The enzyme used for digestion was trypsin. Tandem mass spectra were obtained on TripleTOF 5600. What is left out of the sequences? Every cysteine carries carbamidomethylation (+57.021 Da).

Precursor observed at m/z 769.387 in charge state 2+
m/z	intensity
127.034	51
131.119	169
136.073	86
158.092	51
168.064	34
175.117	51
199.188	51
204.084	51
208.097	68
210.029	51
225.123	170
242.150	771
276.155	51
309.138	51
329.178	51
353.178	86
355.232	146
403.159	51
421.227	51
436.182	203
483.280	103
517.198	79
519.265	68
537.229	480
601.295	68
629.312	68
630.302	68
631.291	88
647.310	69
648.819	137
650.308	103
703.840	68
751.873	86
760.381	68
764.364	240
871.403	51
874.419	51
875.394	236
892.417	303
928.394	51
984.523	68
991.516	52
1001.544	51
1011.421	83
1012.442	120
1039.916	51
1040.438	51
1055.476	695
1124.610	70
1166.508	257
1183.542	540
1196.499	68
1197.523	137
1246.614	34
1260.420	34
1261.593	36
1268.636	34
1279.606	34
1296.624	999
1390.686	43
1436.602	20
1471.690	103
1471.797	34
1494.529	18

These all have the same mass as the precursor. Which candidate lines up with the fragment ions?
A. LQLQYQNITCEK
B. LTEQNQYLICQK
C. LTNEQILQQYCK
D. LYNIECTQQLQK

Candidate A, LQLQYQNITCEK. The b and y ion matches total 13 for A, 0 for B, 1 for C and 0 for D.

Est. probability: 99%
Peak labels: y10+ 1296.624, b2+ 242.150, y8+ 1055.476, y9+ 1183.542, y4+ 537.229, y7+ 892.417, y9-NH3+ 1166.508, y6+ 764.364, y7-NH3+ 875.394, y3+ 436.182, b2-NH3+ 225.123, b3+ 355.232, y10++ 648.819, y5+ 650.308, imm(Y) 136.073, y11-H2O++ 703.840, p-H2O++ 760.381, b8-NH3+ 984.523, y2+ 276.155, int NIT 329.178, y7-H2O+ 874.419, b8+ 1001.544, y10-NH3+ 1279.606